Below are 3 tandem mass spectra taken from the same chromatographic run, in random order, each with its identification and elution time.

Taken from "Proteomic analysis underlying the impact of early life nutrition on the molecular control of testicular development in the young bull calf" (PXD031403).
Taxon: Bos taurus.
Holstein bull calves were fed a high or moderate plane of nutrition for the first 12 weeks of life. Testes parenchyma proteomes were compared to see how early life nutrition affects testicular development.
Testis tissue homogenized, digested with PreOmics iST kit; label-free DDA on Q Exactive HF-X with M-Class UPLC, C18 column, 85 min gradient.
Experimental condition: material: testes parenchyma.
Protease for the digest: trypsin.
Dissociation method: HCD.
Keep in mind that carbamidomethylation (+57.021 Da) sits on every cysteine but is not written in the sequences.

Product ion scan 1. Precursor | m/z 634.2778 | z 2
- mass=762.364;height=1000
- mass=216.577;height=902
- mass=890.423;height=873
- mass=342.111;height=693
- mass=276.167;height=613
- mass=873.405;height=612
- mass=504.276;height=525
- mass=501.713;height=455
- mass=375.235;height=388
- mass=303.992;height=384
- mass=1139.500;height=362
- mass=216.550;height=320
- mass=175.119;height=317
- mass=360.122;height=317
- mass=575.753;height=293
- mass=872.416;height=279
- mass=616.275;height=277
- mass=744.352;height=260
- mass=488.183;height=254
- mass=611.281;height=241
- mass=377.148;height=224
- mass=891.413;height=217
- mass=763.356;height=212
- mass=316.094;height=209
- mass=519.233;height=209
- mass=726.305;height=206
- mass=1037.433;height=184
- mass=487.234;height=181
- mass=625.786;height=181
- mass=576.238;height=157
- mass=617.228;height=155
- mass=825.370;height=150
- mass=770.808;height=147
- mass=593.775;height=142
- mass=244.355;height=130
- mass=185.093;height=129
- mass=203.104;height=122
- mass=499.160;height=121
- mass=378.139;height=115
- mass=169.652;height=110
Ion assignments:
175.119  y(1) +R
276.167  y(2) +T
375.235  y(3) +V
504.276  y(4) +E
762.364  y(6) +EE
890.423  y(7) +Q
519.233  y(8)^2 +M[Oxidation]
744.352  y(6)-H2O
872.416  y(7)-H2O
487.234  y(8)-CH4SO^2
360.122  b(3)-H2O
488.183  b(4)-H2O
617.228  b(5)-H2O
203.104  a(2)
377.148  int(TM[Oxidation]Q)
Proposed sequence: ETM[Oxidation]QEEEVTR (confidence 0.99)
Elution time: 18.6 minutes

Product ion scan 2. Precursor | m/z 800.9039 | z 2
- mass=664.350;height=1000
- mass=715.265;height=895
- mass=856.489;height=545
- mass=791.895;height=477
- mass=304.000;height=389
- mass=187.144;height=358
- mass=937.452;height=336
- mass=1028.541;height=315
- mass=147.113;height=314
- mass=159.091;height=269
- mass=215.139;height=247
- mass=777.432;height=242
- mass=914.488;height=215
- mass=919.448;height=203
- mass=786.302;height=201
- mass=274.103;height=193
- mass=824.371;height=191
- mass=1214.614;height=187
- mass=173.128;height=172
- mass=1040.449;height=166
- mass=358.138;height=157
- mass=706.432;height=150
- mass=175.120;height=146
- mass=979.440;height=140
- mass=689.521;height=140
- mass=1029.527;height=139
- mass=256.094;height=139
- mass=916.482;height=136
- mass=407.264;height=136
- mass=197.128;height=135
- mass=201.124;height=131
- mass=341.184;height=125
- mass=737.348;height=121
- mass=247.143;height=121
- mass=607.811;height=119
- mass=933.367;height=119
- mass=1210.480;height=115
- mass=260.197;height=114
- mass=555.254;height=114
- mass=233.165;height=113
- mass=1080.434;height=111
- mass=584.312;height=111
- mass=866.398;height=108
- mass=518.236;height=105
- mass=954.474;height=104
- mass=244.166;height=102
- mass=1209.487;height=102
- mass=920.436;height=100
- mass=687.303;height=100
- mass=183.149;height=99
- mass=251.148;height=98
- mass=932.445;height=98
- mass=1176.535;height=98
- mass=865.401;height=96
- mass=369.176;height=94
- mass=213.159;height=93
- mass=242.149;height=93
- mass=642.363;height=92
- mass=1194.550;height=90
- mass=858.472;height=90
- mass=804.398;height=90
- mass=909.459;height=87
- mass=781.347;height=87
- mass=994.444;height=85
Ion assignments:
147.113  y(1) +K
260.197  y(2) +L
407.264  y(3) +F
664.350  y(5) +PC
777.432  y(6) +L
914.488  y(7) +H
1028.541  y(8) +N
1214.614  y(9) +W
607.811  y(9)^2
274.103  b(3) +EGS
687.303  b(6) +IWN
824.371  b(7) +H
937.452  b(8) +L
256.094  b(3)-H2O
369.176  b(4)-H2O
555.254  b(5)-H2O
919.448  b(8)-H2O
1176.535  b(10)-H2O
909.459  a(8)
791.895  precursor-H2O^2
173.128  int(SI-CO)
201.124  int(SI)
251.148  int(HL)
159.091  immonium W
Proposed sequence: EGSIWNHLPCFLK (confidence 0.99)
Elution time: 96.0 minutes

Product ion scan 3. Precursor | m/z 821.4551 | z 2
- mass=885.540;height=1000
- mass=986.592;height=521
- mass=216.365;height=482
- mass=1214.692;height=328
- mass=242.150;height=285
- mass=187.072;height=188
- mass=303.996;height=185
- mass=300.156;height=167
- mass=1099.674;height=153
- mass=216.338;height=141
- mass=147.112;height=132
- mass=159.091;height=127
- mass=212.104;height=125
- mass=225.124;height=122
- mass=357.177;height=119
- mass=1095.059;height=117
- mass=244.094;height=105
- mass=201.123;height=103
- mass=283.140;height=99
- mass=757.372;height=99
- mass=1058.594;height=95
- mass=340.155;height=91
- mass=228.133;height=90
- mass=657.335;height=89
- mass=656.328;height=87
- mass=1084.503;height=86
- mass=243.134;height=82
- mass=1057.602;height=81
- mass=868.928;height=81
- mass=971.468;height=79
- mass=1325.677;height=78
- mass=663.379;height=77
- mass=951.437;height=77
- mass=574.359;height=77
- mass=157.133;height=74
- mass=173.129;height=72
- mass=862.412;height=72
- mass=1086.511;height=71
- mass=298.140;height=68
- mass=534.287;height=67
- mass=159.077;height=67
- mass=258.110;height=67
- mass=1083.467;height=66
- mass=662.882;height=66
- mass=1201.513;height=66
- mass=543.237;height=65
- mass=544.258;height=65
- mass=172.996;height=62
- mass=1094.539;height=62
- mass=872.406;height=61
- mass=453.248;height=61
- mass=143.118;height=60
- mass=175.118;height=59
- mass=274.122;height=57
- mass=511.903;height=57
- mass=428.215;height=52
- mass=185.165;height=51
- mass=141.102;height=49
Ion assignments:
147.112  y(1) +K
574.359  y(5)
885.540  y(8) +PTI
986.592  y(9) +T
1099.674  y(10) +L
1214.692  y(11) +D
187.072  b(2) +GE
300.156  b(3) +L
428.215  b(4) +Q
543.237  b(5) +D
656.328  b(6) +L
757.372  b(7) +T
662.882  y(12)-H2O^2
663.379  y(12)-NH3^2
159.077  a(2)
173.129  int(SL-CO)
201.123  int(SL)
225.124  int(EL-H2O)
228.133  int(IN)
242.150  int(LQ)
243.134  int(EL)
244.094  int(QD)
357.177  int(LQD)
Proposed sequence: GELQDLTPTINSLIK (confidence 0.99)
Elution time: 95.6 minutes